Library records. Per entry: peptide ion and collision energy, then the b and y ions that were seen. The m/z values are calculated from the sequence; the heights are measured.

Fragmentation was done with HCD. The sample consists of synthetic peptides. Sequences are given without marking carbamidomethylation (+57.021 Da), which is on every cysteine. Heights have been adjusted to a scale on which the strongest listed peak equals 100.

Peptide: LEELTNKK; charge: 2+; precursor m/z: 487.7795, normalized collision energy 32
147.1128; 40 y1 / 243.1339; 53 b2 / 275.2078; 11 y2 / 372.1765; 13 b3 / 389.2507; 10 y3
431.2375; 11 y7²⁺ / 490.2984; 29 y4 / 586.3083; 4 b5 / 603.3824; 23 y5 / 732.4250; 100 y6
861.4677; 47 y7

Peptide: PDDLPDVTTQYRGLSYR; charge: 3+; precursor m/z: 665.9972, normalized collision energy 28
175.1190; 1 y1 / 213.0870; 8 b2 / 328.1139; 32 b3 / 441.1980; 11 b4 / 622.8228; 3 y10²⁺
672.3569; 13 y11²⁺ / 729.8704; 5 y12²⁺ / 778.3968; 100 y13²⁺ / 834.9388; 10 y14²⁺ / 892.4523; 16 y15²⁺
949.9658; 16 y16²⁺

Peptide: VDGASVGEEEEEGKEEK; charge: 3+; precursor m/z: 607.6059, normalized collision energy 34
147.1128; 23 y1 / 215.1026; 14 b2 / 272.1241; 5 b3 / 276.1554; 16 y2 / 295.6609; 3 y5²⁺
405.1980; 12 y3 / 430.1932; 8 b5 / 533.2930; 8 y4 / 553.7460; 8 y9²⁺ / 590.3144; 38 y5
618.2673; 6 y10²⁺ / 646.7781; 55 y11²⁺ / 696.3123; 33 y12²⁺ / 715.3257; 4 b8 / 719.3570; 25 y6
739.8283; 44 y13²⁺ / 775.3469; 18 y14²⁺ / 803.8575; 25 y15²⁺ / 848.3996; 25 y7 / 861.3710; 72 y16²⁺
973.4109; 4 b10 / 977.4422; 30 y8 / 1106.4847; 36 y9 / 1235.5273; 17 y10 / 1292.5488; 100 y11
1391.6173; 14 y12 / 1478.6493; 5 y13

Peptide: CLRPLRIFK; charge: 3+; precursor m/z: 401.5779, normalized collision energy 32
147.1128; 62 y1 / 204.1363; 8 y3²⁺ / 215.6152; 8 b3²⁺ / 274.1220; 9 b2 / 294.1812; 12 y2
387.2552; 16 y6²⁺ / 398.7342; 100 b6²⁺ / 407.2653; 2 y3 / 430.2231; 15 b3 / 455.2762; 19 b7²⁺
465.3058; 13 y7²⁺ / 521.8478; 20 y8²⁺ / 527.2759; 2 b4 / 528.8104; 25 b8²⁺ / 563.3664; 3 y4
640.3599; 7 b5 / 676.4504; 5 y5 / 773.5032; 15 y6

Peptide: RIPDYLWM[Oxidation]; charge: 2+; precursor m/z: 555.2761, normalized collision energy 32
166.0532; 86 y1 / 270.1924; 11 b2 / 352.1326; 45 y2 / 472.7531; 5 b7²⁺ / 482.2722; 50 b4
645.3355; 57 b5 / 758.4196; 100 b6 / 840.3597; 2 y6 / 944.4988; 47 b7

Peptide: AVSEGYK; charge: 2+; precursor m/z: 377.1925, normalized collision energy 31
147.1128; 22 y1 / 171.1128; 24 b2 / 310.1761; 11 y2 / 367.1976; 31 y3 / 496.2402; 9 y4
583.2722; 100 y5 / 682.3406; 9 y6

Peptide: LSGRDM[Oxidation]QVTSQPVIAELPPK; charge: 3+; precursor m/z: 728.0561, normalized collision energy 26
147.1128; 24 y1 / 171.1128; 6 y3²⁺ / 201.1234; 10 b2 / 244.1656; 7 y2 / 258.1448; 7 b3
341.2183; 50 y3 / 402.6871; 12 b7²⁺ / 452.2213; 22 b8²⁺ / 454.3024; 7 y4 / 482.2973; 51 y9²⁺
502.7451; 24 b9²⁺ / 546.2611; 13 b10²⁺ / 610.2904; 17 b11²⁺ / 654.3821; 14 y6 / 658.8168; 7 b12²⁺
708.3510; 14 b13²⁺ / 767.4662; 23 y7 / 804.3669; 9 b7 / 864.9329; 9 b16²⁺ / 866.5346; 7 y8
903.4353; 19 b8 / 921.4749; 17 b17²⁺ / 963.0117; 7 y17²⁺ / 963.5873; 100 y9 / 970.0013; 6 b18²⁺
1004.4830; 13 b9 / 1091.5150; 10 b10 / 1091.6459; 8 y10 / 1178.6780; 10 y11 / 1219.5736; 34 b11
1279.7256; 6 y12

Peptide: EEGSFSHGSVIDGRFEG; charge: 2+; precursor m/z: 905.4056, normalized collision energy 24
565.2729; 100 y5 / 774.3053; 25 b7 / 776.3630; 75 y15²⁺ / 867.8895; 50 b16²⁺ / 1036.5059; 50 y10
1173.5647; 25 y11 / 1245.5382; 50 b12 / 1260.5967; 50 y12

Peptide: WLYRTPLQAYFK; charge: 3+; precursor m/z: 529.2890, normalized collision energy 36
147.1128; 82 y1 / 294.1812; 100 y2 / 300.1707; 9 b2 / 409.2214; 2 b6²⁺ / 457.2445; 37 y3
465.7634; 5 b7²⁺ / 528.2817; 33 y4 / 562.3166; 6 y9²⁺ / 619.3351; 5 b4 / 643.8482; 62 y10²⁺
656.3402; 17 y5 / 700.3903; 67 y11²⁺ / 720.3828; 9 b5 / 769.4243; 7 y6 / 866.4771; 12 y7
930.5196; 7 b7 / 967.5247; 10 y8

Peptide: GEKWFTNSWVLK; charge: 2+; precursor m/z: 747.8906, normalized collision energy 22
147.1128; 22 y1 / 260.1969; 33 y2 / 315.1663; 39 b3 / 359.2653; 11 y3 / 501.2456; 61 b4
545.3446; 6 y4 / 632.3766; 11 y5 / 648.3140; 28 b5 / 654.8586; 94 y10²⁺ / 719.3799; 11 y11²⁺
746.4196; 17 y6 / 749.3617; 11 b6 / 847.4672; 44 y7 / 994.5356; 89 y8 / 1180.6150; 100 y9
1235.5844; 17 b10 / 1348.6685; 17 b11